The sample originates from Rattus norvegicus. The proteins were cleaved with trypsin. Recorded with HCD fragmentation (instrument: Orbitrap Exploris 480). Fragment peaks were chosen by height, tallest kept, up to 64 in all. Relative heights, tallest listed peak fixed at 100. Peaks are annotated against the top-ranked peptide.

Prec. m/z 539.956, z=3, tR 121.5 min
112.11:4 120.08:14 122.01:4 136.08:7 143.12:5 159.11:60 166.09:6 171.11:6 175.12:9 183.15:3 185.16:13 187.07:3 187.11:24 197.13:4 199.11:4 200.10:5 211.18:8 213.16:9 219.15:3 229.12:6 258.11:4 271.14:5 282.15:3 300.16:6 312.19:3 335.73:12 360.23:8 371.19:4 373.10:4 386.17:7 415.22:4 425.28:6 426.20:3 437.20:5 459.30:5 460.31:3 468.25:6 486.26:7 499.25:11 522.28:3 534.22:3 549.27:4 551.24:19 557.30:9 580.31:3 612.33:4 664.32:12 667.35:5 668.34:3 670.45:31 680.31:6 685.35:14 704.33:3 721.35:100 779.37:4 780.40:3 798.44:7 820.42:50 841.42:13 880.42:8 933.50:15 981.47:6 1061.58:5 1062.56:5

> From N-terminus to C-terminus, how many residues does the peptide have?
Peptide length = 15 residues.

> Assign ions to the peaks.
175.12 -> y1 +R, 437.20 -> y3 +C(mmts)L, 551.24 -> y4 +N, 664.32 -> y5 +L, 721.35 -> y6 +G, 820.42 -> y7 +V, 933.50 -> y8 +I, 1061.58 -> y9 +Q, 187.11 -> b2 +SV, 415.22 -> b4 +LD, 486.26 -> b5 +A, 557.30 -> b6 +A, 685.35 -> b7 +Q, 798.44 -> b8 +I, 534.22 -> y4-NH3, 704.33 -> y6-NH3, 468.25 -> b5-H2O, 667.35 -> b7-H2O, 159.11 -> a2, 143.12 -> internal GL-CO, 171.11 -> internal GL, 187.07 -> internal DA, 200.10 -> internal AQ, 229.12 -> internal LD, 258.11 -> internal DAA, 271.14 -> internal AAQ, 300.16 -> internal LDA, 371.19 -> internal LDAA, 386.17 -> internal DAAQ

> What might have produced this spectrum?
SVLDAAQIVGLNC(mmts)LR, probability 0.99
Likely co-fragmented peptide: IVFVPGC(mmts)SVPLTIVK (3+, m/z 539.98): 213.16 -> b2, 360.23 -> b3, 459.30 -> b4, 460.31 -> y4, 670.45 -> y6, 1062.56 -> y10